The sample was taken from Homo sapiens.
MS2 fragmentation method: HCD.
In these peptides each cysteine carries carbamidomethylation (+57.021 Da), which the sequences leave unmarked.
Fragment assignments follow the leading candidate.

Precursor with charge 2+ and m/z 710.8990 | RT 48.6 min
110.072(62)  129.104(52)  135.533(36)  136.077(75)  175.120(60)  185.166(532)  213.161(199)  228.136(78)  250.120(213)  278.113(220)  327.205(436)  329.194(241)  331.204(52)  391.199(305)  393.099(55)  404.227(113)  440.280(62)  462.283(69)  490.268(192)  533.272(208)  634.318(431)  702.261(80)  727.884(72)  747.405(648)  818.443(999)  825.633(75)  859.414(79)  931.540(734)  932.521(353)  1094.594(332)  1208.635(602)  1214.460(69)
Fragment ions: y8 818.443, y7 747.405, y11 1208.635, a2 185.166, b3 327.205, y6 634.318, y10 1094.594, internal INY 391.199, internal NY 278.113, internal NY-CO 250.120, y5 533.272, b2 213.161, b4 490.268, y4 404.227, internal IN 228.136, Imm-Y 136.077, y1 175.120
Match: VINYLALTEATGR (confidence 99%)
Mods: none; Chemical formula: C63H105N17O20; Error: +7.9 ppm; Intensity explained: 73%; Backbone bonds with an ion: 9 of 12; Species: Homo sapiens